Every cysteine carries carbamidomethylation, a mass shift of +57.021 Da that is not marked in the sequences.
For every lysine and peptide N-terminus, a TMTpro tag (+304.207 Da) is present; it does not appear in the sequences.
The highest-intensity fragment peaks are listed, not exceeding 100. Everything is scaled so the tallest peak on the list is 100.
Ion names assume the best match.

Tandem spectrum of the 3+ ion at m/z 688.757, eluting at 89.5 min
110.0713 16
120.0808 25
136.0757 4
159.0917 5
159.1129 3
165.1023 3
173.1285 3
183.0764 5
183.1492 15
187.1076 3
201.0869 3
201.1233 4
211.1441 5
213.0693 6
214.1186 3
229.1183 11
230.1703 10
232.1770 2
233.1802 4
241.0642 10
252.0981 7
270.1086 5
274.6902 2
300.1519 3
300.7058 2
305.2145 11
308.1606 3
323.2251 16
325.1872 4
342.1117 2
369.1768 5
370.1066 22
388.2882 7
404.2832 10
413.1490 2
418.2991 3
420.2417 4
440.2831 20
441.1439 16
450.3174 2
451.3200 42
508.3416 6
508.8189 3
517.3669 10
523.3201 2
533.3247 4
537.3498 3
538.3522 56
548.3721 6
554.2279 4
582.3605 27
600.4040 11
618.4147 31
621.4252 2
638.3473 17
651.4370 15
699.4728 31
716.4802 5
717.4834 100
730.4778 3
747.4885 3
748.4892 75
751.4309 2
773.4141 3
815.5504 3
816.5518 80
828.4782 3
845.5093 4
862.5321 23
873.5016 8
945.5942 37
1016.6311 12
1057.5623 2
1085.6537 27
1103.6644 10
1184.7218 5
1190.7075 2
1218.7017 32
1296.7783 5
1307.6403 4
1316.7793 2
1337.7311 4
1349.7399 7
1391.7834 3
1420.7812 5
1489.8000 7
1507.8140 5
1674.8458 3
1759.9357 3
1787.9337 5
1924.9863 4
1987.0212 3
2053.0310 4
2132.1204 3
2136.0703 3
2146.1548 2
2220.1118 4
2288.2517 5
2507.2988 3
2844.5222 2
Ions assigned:
451.3200  y1 +K
538.3522  y2 +S
651.4370  y3 +I
748.4892  y4 +P
862.5321  y5 +N
404.2832  b1 +V
517.3669  b2 +L
618.4147  b3 +T
717.4834  b4 +V
816.5518  b5 +V
945.5942  b6 +E
1016.6311  b7 +A
1103.6644  b8 +S
1316.7793  b10 +VN
730.4778  y4-H2O
845.5093  y5-NH3
600.4040  b3-H2O
699.4728  b4-H2O
1085.6537  b8-H2O
1184.7218  b9-H2O
159.1129  internal SV-CO
173.1285  internal TV-CO
183.0764  internal EA-H2O
183.1492  internal PI-CO
187.1076  internal SV
201.0869  internal EA
201.1233  internal TV
211.1441  internal PI
214.1186  internal VN
229.1183  internal VE
325.1872  internal NPI
305.2145  whole tag
Match: VLTVVEASVNPISK
P(correct): 0.99
PTMs: only the fixed ones
Chemical formula: C81[13C]14H164N18[15N]4O27
Calculated monoisotopic mass: 2063.2487 Da
Backbone bonds with an ion: 13 of 13
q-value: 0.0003
Neutral mass: 2063.249 Da
Order taken from the database: none

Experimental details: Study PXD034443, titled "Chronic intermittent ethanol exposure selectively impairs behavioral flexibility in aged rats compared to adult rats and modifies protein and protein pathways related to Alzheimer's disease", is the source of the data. Sample species: Rattus norvegicus. Conditions of this sample: material: hippocampus; time: young adult (8 weeks old at start); tmt mix: ethanol gavage and water gavage rats; fraction: 15. Peptides were produced with trypsin as the protease. Instrument of acquisition: Q Exactive HF.